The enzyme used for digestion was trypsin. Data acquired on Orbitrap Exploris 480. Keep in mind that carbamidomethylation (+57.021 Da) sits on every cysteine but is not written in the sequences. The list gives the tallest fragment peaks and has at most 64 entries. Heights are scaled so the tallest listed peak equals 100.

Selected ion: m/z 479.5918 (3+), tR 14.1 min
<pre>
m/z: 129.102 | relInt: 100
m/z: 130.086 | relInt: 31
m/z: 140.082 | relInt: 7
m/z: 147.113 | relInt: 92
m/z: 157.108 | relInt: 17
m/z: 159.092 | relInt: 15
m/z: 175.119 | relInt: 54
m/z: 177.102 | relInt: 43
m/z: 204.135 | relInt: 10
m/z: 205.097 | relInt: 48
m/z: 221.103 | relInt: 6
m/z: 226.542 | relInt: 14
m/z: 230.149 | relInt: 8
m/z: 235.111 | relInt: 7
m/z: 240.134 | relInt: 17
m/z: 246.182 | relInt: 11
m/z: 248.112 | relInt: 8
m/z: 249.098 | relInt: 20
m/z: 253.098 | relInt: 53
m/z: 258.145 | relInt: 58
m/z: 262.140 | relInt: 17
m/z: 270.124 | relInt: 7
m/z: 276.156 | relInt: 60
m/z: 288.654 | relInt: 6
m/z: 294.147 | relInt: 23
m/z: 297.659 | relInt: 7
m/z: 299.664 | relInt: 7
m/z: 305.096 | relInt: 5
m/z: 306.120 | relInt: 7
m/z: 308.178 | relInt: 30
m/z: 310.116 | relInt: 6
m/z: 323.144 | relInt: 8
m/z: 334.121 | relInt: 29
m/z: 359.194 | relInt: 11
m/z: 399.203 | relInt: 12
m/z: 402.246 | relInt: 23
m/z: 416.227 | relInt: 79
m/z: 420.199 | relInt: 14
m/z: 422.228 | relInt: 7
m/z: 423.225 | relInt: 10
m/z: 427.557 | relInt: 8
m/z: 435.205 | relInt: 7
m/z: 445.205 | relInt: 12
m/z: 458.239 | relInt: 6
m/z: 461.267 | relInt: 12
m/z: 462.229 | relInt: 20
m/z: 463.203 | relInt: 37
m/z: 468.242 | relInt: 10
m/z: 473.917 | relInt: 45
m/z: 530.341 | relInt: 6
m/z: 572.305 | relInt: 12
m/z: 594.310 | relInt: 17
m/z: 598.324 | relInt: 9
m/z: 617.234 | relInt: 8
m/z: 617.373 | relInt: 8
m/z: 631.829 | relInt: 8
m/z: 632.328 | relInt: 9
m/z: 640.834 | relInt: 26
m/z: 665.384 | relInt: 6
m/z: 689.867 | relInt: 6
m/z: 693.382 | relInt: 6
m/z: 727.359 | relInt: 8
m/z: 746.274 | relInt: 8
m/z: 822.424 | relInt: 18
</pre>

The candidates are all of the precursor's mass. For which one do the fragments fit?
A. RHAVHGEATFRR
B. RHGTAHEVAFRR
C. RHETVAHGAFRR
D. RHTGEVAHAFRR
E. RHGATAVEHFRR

Candidate E.

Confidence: 0.99
Matched peaks:
y1-H2O 157.108
y1 175.119
b5^2+ 262.140
b2-H2O 276.156
b6-H2O^2+ 288.654
b6^2+ 297.659
y4-NH3^2+ 299.664
y4^2+ 308.178
b4 422.228
y11^3+ 427.557
y3-NH3 461.267
precursor-NH3^3+ 473.917
y10^2+ 572.305
b6 594.310
y4-NH3 598.324
b11^2+ 631.829
b11^2+ 13C 632.328
y11^2+ 640.834
a7 665.384
b7 693.382
y5-NH3 727.359
b8 822.424